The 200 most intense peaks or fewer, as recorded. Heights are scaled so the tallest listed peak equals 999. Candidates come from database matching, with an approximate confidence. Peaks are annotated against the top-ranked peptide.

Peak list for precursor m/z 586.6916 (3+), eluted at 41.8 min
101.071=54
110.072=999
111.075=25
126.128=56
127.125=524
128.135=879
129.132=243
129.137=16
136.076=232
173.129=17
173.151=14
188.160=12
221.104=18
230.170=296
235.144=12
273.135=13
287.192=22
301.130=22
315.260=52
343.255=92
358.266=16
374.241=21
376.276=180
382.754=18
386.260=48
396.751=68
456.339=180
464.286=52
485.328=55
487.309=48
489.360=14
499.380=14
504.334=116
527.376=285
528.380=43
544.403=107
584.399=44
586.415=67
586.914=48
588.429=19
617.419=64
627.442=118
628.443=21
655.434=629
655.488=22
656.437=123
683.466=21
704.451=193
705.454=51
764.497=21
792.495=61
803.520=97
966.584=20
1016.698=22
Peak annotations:
376.276,y1
504.334,y2
617.419,y3
704.451,y4
803.520,y5
966.584,y6
343.255,b1
456.339,b2
527.376,b3
655.434,b4
792.495,b5
396.751,b5++
358.266,y1-H2O
487.309,y2-NH3
315.260,a1
499.380,a3
627.442,a4
764.497,a5
273.135,int(HY-CO)
301.130,int(HY)
101.071,immonium Q
110.072,immonium H
136.076,immonium Y
230.170,whole tag
126.128,reporter ion
127.125,reporter ion
128.135,reporter ion
129.132,reporter ion
129.137,reporter ion
111.075,immonium H iso1
528.380,b3 iso1
628.443,a4 iso1
656.437,b4 iso1
705.454,y4 iso1
Best candidate: [TMT6plex]-LLAQHYVSLQK[TMT6plex]
Estimated probability: 0.99
Also possible: n/a
Formula: C76[13C]8H138N18[15N]2O20
Calculated mass: 1757.0605 Da
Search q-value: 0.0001
Likely co-fragmented peptide: [TMT6plex]-GVVVVLK[TMT6plex], 2+, precursor 586.41. Ions: b2 386.260, b3 485.328, y2 489.360, b4 584.399, y3 588.429, b5 683.466

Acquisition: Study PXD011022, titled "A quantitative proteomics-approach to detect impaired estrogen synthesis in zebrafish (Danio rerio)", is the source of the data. Sample species: Danio rerio. Enzyme: trypsin. Data were collected on Q Exactive.